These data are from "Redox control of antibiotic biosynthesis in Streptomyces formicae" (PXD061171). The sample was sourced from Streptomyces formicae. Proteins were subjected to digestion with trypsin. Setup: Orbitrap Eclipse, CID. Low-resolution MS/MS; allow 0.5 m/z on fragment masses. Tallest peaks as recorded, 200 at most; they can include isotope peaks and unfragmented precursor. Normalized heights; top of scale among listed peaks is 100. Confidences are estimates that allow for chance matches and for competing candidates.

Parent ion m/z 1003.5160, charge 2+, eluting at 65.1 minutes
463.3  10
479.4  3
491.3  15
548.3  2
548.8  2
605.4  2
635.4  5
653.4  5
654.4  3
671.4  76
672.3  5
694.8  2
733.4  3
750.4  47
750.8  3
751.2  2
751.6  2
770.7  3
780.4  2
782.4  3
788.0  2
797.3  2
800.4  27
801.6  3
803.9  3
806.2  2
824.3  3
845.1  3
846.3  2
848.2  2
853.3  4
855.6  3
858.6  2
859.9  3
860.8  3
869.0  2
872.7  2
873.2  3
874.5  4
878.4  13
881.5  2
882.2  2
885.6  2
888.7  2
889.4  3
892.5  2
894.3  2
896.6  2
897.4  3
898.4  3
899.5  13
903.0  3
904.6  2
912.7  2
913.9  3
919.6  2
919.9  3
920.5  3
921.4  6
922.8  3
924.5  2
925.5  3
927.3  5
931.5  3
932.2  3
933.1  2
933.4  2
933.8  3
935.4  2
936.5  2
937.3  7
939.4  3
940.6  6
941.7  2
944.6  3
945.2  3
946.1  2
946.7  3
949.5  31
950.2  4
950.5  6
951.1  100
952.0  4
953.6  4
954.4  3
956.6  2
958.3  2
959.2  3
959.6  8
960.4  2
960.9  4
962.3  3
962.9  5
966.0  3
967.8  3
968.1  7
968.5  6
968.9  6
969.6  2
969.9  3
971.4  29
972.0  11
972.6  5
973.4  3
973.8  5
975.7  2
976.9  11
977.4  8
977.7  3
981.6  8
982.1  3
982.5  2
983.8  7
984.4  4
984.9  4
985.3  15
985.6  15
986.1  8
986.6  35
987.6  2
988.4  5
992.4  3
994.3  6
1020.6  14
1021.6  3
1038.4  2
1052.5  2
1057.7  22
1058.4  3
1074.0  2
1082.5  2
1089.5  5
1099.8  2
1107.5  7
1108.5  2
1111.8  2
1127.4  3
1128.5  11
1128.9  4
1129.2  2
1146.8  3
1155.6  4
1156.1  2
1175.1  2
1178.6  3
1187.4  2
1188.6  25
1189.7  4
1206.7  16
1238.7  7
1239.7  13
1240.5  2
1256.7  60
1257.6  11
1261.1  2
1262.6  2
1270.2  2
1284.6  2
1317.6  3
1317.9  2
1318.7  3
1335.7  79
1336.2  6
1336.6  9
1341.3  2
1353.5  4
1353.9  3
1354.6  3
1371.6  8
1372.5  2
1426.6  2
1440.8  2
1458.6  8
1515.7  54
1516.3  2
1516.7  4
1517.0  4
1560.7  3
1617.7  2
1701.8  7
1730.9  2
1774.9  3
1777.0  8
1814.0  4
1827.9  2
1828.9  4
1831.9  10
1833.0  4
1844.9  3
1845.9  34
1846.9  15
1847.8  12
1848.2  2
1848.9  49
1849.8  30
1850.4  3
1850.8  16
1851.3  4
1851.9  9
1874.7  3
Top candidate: (tmtpro)-WGSDQAASVEPQGLTR
Conf.: confident, 99%
Runners-up: n/a
Modified residues: a TMTpro tag on the N-terminus | Molecular formula: C80[13C]7H137N23[15N]2O29 | Share of listed intensity explained: 46% | Bonds covered: 13 of 15 | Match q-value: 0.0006 | Protein: N-acetylneuraminate synthase (KY5_4998, A0A291QES1) | Location: 251-266 | Taxon: Streptomyces formicae | Observed mass: 2005.017 Da
Fragment annotation: 463.3 (a1), 491.3 (b1), 548.3 (b2), 635.4 (b3), 653.4 (y6-H2O), 671.4 (y6), 672.3 (y6 13C), 750.4 (b4), 782.4 (y7-H2O), 800.4 (y7), 801.6 (y7 13C), 878.4 (b5), 881.5 (y8-H2O), 899.5 (y8), 931.5 (b6-H2O), 949.5 (b6), 968.5 (y9-H2O), 986.6 (y9), 987.6 (y9 13C), 1020.6 (b7), 1021.6 (b7 13C), 1057.7 (y10), 1089.5 (b8-H2O), 1107.5 (b8), 1108.5 (b8 13C), 1128.5 (y11), 1188.6 (b9-H2O), 1206.7 (b9), 1238.7 (y12-H2O), 1239.7 (y12-NH3), 1240.5 (y12-NH3 13C), 1256.7 (y12), 1257.6 (y12 13C), 1317.6 (b10-H2O), 1318.7 (b10-NH3), 1335.7 (b10), 1371.6 (y13), 1372.5 (y13 13C), 1458.6 (y14), 1515.7 (y15), 1560.7 (b12), 1730.9 (b14), 1814.0 (b15-H2O), 1831.9 (b15), 1833.0 (b15 13C)